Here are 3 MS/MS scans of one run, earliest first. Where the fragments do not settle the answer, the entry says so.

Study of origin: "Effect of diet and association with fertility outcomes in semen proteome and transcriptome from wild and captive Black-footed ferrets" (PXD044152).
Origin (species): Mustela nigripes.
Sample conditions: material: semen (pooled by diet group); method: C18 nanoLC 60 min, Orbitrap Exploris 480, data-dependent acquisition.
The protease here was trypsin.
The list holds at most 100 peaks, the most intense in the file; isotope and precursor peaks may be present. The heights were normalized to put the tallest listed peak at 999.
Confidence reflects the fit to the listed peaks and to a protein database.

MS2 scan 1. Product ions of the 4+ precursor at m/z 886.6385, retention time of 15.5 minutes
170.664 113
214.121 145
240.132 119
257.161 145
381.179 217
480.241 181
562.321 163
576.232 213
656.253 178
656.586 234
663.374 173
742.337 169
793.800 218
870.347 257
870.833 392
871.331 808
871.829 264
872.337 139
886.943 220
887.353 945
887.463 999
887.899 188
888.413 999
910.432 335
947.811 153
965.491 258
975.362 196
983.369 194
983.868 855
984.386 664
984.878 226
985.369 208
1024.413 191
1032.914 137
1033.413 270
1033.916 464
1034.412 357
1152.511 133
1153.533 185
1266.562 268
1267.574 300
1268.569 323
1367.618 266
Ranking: {"C[Carbamidomethyl]SHDAAM[Oxidation]SQNHQDSPGPEVIVNNQC[Carbamidomethyl]STSSLQK isolated at M+1": "30%", "C[Carbamidomethyl]SHDAAM[Oxidation]SQN[Deamidated]HQDSPGPEVIVNNQC[Carbamidomethyl]STSSLQK": "10%", "C[Carbamidomethyl]SHDAAM[Oxidation]SQNHQDSPGPEVIVNN[Deamidated]QC[Carbamidomethyl]STSSLQK": "5%"}
The extra dalton could be deamidation or an isotope peak.
Explained peaks, taking the likeliest candidate:
* 257.161 = y2-H2O+
* 562.321 = y5+
* 663.374 = y6+
* 870.347 = b16++
* 910.432 = y8+
* 983.369 = b18++
* 983.868 = b18++ isotope
* 1024.413 = b19-NH3++
* 1032.914 = b19++
* 1033.413 = b19++ isotope
* 1033.916 = b19++ 2nd isotope
* 1034.412 = b19++ 3rd isotope
* 1152.511 = y10+
* 1266.562 = y11+
* 1267.574 = y11+ isotope
* 1268.569 = y11+ 2nd isotope

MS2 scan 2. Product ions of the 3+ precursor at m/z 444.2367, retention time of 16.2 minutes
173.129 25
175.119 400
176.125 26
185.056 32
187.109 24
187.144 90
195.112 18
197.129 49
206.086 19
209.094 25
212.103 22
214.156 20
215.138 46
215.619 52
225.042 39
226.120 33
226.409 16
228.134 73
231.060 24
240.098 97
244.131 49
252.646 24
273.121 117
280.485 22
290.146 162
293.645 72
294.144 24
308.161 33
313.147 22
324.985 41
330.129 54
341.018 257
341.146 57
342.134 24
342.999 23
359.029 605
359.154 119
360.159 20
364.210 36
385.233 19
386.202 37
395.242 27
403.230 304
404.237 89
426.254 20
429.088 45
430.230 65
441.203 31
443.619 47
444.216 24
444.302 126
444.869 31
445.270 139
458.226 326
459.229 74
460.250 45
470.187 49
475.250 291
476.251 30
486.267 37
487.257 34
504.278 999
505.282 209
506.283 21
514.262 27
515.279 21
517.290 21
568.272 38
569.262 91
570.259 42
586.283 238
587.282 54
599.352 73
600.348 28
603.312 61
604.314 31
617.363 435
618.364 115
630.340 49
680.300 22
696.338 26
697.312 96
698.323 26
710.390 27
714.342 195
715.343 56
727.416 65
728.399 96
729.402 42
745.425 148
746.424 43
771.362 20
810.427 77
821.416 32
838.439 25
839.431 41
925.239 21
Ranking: {"KN[Deamidated]DVQQLTLDR": "98%"}
Precursor error: -0.4 ppm
Backbone bonds with an ion: 9 of 10
Explained peaks:
* 175.119 = y1+
* 176.125 = y1+ isotope
* 187.144 = int. LT-CO
* 197.129 = int. LT-H2O
* 215.138 = int. LT
* 226.120 = b2-H2O+
* 228.134 = int. VQ
* 231.060 = int. N[Deamidated]D
* 244.131 = b2+
* 252.646 = y4++
* 273.121 = y2-NH3+
* 290.146 = y2+
* 293.645 = b5++
* 294.144 = b5++ isotope
* 330.129 = int. N[Deamidated]DV
* 341.146 = b3-H2O+
* 342.134 = b3-NH3+
* 359.154 = b3+
* 360.159 = b3+ isotope
* 364.210 = y6-H2O++
* 386.202 = y3-NH3+
* 403.230 = y3+
* 404.237 = y3+ isotope
* 430.230 = a4+
* 441.203 = b4-NH3+
* 458.226 = b4+
* 459.229 = b4+ isotope
* 486.267 = y4-H2O+
* 487.257 = y4-NH3+
* 504.278 = y4+
* 505.282 = y4+ isotope
* 506.283 = y4+ 2nd isotope
* 568.272 = b5-H2O+
* 569.262 = b5-NH3+
* 586.283 = b5+
* 587.282 = b5+ isotope
* 599.352 = y5-H2O+
* 617.363 = y5+
* 618.364 = y5+ isotope
* 696.338 = b6-H2O+
* 697.312 = b6-NH3+
* 714.342 = b6+
* 715.343 = b6+ isotope
* 727.416 = y6-H2O+
* 728.399 = y6-NH3+
* 729.402 = y6-NH3+ isotope
* 745.425 = y6+
* 746.424 = y6+ isotope

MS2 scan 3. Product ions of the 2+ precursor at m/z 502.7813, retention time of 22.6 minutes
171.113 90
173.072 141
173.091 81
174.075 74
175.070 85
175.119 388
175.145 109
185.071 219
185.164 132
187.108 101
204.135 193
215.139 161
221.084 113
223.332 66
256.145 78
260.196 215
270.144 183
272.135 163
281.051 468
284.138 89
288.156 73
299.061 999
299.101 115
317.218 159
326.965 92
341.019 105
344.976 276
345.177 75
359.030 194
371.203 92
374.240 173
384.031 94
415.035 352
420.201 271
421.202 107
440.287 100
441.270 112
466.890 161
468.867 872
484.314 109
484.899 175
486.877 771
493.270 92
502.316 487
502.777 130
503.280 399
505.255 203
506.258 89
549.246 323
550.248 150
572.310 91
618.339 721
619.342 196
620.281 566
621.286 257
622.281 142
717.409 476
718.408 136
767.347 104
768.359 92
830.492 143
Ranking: {"SSLVIQMAR": "99%"}
Precursor error: -0.4 ppm
Backbone bonds with an ion: 5 of 8
Protein: A-kinase anchor protein 4 (AKAP4, A0A8U0MUB6)
Location: 216-224
Explained peaks:
* 175.070 = b2+
* 175.119 = y1+
* 270.144 = b3-H2O+
* 288.156 = b3+
* 505.255 = y4+
* 506.258 = y4+ isotope
* 618.339 = y5+
* 619.342 = y5+ isotope
* 717.409 = y6+
* 718.408 = y6+ isotope
* 830.492 = y7+